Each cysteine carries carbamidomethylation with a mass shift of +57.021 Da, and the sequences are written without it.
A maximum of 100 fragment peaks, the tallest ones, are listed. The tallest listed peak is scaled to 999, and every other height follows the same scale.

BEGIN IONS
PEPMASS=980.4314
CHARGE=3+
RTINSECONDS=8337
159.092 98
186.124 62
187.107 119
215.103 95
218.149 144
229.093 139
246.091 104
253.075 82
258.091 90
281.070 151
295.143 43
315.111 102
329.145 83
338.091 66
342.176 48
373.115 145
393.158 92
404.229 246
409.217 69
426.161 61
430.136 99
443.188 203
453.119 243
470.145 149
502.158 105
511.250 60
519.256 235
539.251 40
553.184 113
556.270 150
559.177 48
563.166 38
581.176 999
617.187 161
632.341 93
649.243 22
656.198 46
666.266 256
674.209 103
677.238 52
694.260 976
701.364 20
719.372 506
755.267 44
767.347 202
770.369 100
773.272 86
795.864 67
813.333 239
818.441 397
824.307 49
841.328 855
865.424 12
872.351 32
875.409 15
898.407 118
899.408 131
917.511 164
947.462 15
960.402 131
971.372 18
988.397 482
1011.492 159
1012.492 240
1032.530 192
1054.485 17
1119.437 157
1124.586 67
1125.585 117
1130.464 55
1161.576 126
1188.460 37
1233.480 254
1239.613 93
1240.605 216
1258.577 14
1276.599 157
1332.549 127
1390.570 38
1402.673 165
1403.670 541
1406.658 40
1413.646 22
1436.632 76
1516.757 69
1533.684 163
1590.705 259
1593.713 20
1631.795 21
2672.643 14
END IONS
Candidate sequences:
- CHGDQLFFMNVGPCDEDVVSLDWAK (prob. 99%)
Mods: only the fixed ones; Formula: C128H187N33O41S3; Calculated mass: 2938.2724 Da; Intensity explained: 61%; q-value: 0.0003; Organism: Salmo salar; Residues whose order the peaks leave open: C1-D4, Q5-V11, A24-K25
Marked peaks: [(218.149, "y_2"), (404.229, "y_3"), (519.256, "y_4"), (632.341, "y_5"), (719.372, "y_6"), (818.441, "y_7"), (917.511, "y_8"), (1032.530, "y_9"), (1161.576, "y_10"), (1276.599, "y_11"), (1436.632, "y_12"), (1533.684, "y_13"), (767.347, "y_13(2+)"), (1590.705, "y_14"), (795.864, "y_14(2+)"), (470.145, "b_4"), (701.364, "y_6-H2O"), (581.176, "b_5-NH3"), (694.260, "b_6-NH3"), (841.328, "b_7-NH3"), (988.397, "b_8-NH3"), (1119.437, "b_9-NH3"), (1233.480, "b_10-NH3"), (1332.549, "b_11-NH3"), (187.107, "internal-VS"), (246.091, "internal-MN"), (258.091, "internal-PC"), (295.143, "internal-FF"), (315.111, "internal-GPC"), (373.115, "internal-PCD"), (393.158, "internal-FMN"), (430.136, "internal-GPCD"), (502.158, "internal-PCDE"), (617.187, "internal-PCDED"), (159.092, "immonium W")]
Likely interfering peptide: DVNNIYDILECSLYAR, 2+, precursor 979.47. Ions: b_2 215.103, b_3 329.145, y_3 409.217, b_4 443.188, b_5 556.270, y_7 898.407, y_8 1011.492, y_11 1402.673

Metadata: Sample: Salmo salar. Recorded for this sample: material: blood plasma. The protease used was trypsin. Recorded on Q Exactive.